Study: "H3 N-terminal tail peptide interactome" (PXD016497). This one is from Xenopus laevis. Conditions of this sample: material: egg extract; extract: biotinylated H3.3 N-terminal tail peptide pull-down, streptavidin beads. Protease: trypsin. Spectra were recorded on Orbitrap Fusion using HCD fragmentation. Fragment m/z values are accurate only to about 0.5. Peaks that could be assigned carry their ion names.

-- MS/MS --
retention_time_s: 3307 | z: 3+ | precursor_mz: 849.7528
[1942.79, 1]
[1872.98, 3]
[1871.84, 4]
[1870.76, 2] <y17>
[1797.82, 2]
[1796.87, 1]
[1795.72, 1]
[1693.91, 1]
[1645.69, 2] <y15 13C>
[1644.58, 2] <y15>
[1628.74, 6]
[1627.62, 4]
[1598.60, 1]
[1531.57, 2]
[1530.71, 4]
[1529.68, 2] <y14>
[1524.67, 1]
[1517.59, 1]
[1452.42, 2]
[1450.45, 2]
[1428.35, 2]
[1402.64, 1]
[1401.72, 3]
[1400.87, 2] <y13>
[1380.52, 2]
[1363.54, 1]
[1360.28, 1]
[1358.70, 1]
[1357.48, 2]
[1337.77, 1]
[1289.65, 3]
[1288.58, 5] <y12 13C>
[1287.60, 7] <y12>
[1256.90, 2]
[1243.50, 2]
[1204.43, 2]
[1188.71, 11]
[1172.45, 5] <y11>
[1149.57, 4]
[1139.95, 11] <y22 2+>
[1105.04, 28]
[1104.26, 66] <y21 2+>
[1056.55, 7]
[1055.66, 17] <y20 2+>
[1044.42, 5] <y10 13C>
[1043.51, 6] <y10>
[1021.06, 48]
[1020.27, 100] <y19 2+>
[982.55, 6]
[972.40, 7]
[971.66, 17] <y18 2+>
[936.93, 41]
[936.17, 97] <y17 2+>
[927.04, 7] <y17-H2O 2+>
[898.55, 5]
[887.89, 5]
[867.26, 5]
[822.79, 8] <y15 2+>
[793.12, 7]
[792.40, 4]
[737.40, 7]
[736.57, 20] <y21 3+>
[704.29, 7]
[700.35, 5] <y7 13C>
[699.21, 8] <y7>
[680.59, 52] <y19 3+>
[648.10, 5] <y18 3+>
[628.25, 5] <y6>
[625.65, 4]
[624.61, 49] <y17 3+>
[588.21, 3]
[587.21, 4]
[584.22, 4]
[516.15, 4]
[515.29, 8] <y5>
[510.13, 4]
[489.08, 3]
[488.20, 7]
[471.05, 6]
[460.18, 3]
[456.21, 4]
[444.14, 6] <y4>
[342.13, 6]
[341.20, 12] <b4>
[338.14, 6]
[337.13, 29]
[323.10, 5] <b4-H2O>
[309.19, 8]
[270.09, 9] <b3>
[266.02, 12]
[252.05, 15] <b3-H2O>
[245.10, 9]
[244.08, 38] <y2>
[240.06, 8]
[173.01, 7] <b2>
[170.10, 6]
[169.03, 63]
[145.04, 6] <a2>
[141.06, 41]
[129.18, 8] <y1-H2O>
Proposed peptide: ATPAPAPAPEDELDESEKALAAEPK
Chance of being right: 99%
PTMs: none; Error: -0.9 ppm; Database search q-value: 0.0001; Measured neutral mass: 2546.237 Da